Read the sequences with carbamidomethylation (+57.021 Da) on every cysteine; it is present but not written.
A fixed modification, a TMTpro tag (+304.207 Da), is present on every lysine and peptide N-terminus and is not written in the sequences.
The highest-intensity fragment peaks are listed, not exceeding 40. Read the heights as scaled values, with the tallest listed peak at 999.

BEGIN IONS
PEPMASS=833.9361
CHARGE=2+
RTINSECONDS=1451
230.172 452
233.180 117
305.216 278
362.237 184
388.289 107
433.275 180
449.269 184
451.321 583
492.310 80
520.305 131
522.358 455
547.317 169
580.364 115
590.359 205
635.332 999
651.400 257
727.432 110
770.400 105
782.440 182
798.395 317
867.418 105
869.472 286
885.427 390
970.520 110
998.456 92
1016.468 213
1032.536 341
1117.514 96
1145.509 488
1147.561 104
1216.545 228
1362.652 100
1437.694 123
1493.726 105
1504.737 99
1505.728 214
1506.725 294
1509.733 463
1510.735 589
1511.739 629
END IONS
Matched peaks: cleaved tag (305.216); b1+ (362.237); b2+ (449.269); y1+ (451.321); a3+ (492.310); b3+ (520.305); y2+ (522.358); b4+ (635.332); y3+ (651.400); a5+ (770.400); y4+ (782.440); b5+ (798.395); b6-H2O+ (867.418); y5+ (869.472); b6+ (885.427); b7-H2O+ (998.456); b7+ (1016.468); y6+ (1032.536); a8+ (1117.514); b8+ (1145.509); y7+ (1147.561); b9+ (1216.545)
Peptide call: GSADYSMEAK - confident, 99%
Mods: only the fixed ones | Chemical formula: C59[13C]14H117N13[15N]4O24S | Calculated monoisotopic mass: 1665.8529 Da | Mass error: +2.8 ppm | Bond coverage: 9 of 9 | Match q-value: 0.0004 | From protein: Transducin-like enhancer protein 3 (TLE3, Q04726) | Taxon: Homo sapiens | Observed mass: 1665.858 Da | Order not shown by the fragments: none

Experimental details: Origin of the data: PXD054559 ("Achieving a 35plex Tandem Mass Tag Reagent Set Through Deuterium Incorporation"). The sample derives from Homo sapiens. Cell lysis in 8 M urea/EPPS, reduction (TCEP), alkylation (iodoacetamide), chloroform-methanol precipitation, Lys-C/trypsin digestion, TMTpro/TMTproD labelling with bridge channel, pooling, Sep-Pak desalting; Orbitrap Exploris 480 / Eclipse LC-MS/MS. Peptides were produced with trypsin as the protease. Frag. method: HCD.